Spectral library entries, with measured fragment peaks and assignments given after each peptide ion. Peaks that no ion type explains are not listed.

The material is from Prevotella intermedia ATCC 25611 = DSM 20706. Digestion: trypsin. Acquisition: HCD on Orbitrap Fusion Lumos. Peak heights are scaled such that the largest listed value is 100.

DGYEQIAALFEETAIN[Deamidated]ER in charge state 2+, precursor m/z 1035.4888
136.076	35 (Y immonium)
175.119	12 (y1)
240.098	8 (internal EQ-H2O)
258.108	6 (internal EQ)
293.113	8 (internal YE)
304.162	100 (y2)
336.119	28 (b3)
419.188	20 (y3)
465.161	7 (b4)
532.278	7 (y4)
593.221	10 (b5)
603.314	12 (y5)
777.341	9 (b7)
833.399	13 (y7)
962.449	16 (y8)
1108.527	8 (b10)
1109.514	42 (y9)
1222.595	38 (y10)
1293.634	42 (y11)
1364.674	75 (y12)
1477.757	19 (y13)
Confidence: 0.99

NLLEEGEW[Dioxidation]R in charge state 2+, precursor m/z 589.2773
86.096	35 (L/I immonium)
175.119	10 (y1)
200.139	100 (a2)
215.139	6 (internal LE-CO)
228.134	47 (b2)
243.134	7 (internal LE)
341.219	22 (b3)
376.161	5 (y2-NH3)
393.188	9 (y2)
579.252	28 (y4)
690.282	6 (y5-H2O)
708.295	40 (y5)
819.327	10 (y6-H2O)
837.337	75 (y6)
950.421	83 (y7)
Confidence: 0.90

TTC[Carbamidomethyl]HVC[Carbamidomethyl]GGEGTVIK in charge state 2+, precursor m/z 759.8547
110.071	32 (H immonium)
129.102	31 (y1-H2O)
130.086	31 (y1-NH3)
133.043	33 (C(cam) immonium)
147.113	70 (y1)
175.107	11 (a2)
201.123	10 (internal TV)
203.102	7 (b2)
209.139	11 (internal HV-CO)
237.135	16 (internal HV)
242.186	9 (y2-H2O)
260.197	57 (y2)
298.097	24 (internal C[Carbamidomethyl]H)
345.123	15 (b3-H2O)
359.266	14 (y3)
397.166	17 (internal C[Carbamidomethyl]HV)
404.125	7 (internal C[Carbamidomethyl]GGE)
472.198	27 (a4)
500.192	68 (b4)
517.335	19 (y5)
571.266	22 (a5)
571.721	26 (b11-H2O²⁺)
578.793	37 (y11²⁺)
599.261	57 (b5)
650.300	11 (y12-NH3²⁺)
658.808	30 (y12²⁺)
659.310	42 (y12²⁺ 13C)
703.401	7 (y7)
816.317	7 (b7)
873.331	8 (b8)
920.451	100 (y9)
1002.375	22 (b9)
1019.519	59 (y10)
1059.405	16 (b10)
1142.434	44 (b11-H2O)
1156.578	30 (y11)
1160.447	24 (b11)
1161.448	26 (b11 13C)
1241.505	22 (b12-H2O)
1259.514	27 (b12)
1316.608	9 (y12)
1372.595	11 (b13)
Confidence: 0.99